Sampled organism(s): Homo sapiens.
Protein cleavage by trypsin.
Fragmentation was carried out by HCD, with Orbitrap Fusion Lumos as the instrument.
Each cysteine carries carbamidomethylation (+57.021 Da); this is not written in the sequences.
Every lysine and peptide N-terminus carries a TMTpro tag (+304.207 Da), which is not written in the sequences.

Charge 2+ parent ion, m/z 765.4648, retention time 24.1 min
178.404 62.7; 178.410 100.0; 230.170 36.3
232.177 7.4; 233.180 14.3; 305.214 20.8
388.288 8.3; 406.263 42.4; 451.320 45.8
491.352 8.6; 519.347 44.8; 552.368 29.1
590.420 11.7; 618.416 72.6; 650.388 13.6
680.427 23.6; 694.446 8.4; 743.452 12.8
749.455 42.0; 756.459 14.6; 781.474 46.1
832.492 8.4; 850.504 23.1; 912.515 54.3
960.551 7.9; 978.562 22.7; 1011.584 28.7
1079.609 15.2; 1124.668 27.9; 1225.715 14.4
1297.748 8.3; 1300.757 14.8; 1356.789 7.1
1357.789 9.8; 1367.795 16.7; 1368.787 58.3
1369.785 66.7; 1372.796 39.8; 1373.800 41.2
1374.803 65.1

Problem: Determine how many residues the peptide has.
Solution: Number of residues: 8.

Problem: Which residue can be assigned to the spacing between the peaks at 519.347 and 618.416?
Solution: gap=99.069; residue=valine (V); residue mass=99.068

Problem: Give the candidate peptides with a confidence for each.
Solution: TLVMTQTK [firm, 99%]

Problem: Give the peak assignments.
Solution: 618.416: b3 | 912.515: y5 | 781.474: y4 | 451.320: y1 | 519.347: b2 | 406.263: b1 | 749.455: b4 | 552.368: y2 | 1011.584: y6 | 1124.668: y7 | 680.427: y3 | 850.504: b5 | 978.562: b6 | 305.214: whole tag | 1079.609: b7 | 756.459: parent-H2O 2+ | 590.420: a3 | 491.352: a2 | 832.492: b5-H2O | 960.551: b6-H2O

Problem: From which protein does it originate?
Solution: Kinesin-like protein KIF14 (KIF14, Q15058), residues 575 to 582.

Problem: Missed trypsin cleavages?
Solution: No.

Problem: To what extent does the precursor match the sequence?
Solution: The m/z calculates to 765.4645, so the error is +0.4 ppm.

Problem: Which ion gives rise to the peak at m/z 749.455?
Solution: The ion at m/z 749.455 is b4, corresponding to the first 4 residues (TLVM), charge 1+.